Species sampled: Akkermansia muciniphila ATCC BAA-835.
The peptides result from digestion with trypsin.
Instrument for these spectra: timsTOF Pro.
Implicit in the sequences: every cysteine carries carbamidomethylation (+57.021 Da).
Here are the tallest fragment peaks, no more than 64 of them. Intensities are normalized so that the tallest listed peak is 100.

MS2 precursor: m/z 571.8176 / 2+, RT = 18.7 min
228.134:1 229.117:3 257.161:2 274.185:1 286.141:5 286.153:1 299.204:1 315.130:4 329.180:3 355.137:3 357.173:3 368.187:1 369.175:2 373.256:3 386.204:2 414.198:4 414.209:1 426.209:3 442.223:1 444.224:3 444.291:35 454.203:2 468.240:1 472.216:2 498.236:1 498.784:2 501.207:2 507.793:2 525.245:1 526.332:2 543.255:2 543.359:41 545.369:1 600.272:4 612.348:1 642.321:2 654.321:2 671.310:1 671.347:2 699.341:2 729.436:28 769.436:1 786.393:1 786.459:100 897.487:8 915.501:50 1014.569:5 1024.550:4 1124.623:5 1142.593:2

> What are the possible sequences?
GAVEGWVAVVR (confidence 99%)

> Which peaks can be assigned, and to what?
b3+ = 228.13, internal VE = 229.12, y2-NH3+ = 257.16, y2+ = 274.19, internal VEG = 286.14, internal WV = 286.15, a4+ = 329.18, b4+ = 357.17, y3+ = 373.26, a5+ = 386.20, b5+ = 414.20, internal GWVA = 414.21, y4+ = 444.29, internal VEGW = 472.22, y9-H2O++ = 498.78, y9++ = 507.79, y5-NH3+ = 526.33, y5+ = 543.36, b6+ = 600.27, a7+ = 671.35, b7+ = 699.34, y6+ = 729.44, y7-NH3+ = 769.44, y7+ = 786.46, y8-H2O+ = 897.49, y8+ = 915.50, y9+ = 1014.57